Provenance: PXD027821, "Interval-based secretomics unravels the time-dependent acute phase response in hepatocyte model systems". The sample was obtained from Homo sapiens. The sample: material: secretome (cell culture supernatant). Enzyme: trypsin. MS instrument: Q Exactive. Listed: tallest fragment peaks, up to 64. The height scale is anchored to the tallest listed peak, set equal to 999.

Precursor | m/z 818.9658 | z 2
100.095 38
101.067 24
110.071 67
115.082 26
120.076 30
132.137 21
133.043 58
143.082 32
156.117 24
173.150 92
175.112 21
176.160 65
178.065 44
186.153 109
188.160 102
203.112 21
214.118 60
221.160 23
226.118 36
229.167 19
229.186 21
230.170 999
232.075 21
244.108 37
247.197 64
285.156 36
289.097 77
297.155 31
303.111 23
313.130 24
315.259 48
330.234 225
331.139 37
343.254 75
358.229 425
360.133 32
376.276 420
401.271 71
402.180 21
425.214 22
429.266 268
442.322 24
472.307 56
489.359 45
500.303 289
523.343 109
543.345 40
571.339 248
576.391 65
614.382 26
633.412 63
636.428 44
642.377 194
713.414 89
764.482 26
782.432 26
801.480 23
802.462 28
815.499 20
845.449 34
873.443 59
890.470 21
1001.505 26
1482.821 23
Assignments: 376.276 -> y1 +K[TMT6plex], 523.343 -> y2 +F, 636.428 -> y3 +L, 764.482 -> y4 +Q, 358.229 -> b1 +[TMT6plex]-Q, 429.266 -> b2 +A, 500.303 -> b3 +A, 571.339 -> b4 +A, 642.377 -> b5 +A, 713.414 -> b6 +A, 873.443 -> b7 +C[Carbamidomethyl], 1001.505 -> b8 +Q, 330.234 -> a1, 401.271 -> a2, 472.307 -> a3, 543.345 -> a4, 614.382 -> a5, 845.449 -> a7, 143.082 -> int. AA, 214.118 -> int. AAA, 232.075 -> int. AC[Carbamidomethyl], 285.156 -> int. AAAA, 289.097 -> int. C[Carbamidomethyl]Q, 303.111 -> int. AAC[Carbamidomethyl], 360.133 -> int. AC[Carbamidomethyl]Q, 402.180 -> int. C[Carbamidomethyl]QL, 133.043 -> immonium C(cam), 230.170 -> intact tag
Top hit: [TMT6plex]-QAAAAAC[Carbamidomethyl]QLFK[TMT6plex] [confident, 99%]
Chemical formula: C67[13C]8H123N17[15N]2O19S
Calculated monoisotopic mass: 1635.9172 Da
Source protein: ATP-dependent RNA helicase DHX30 (DHX30, Q7L2E3)
Precursor neutral mass: 1635.917 Da
Stretches of unproven order: none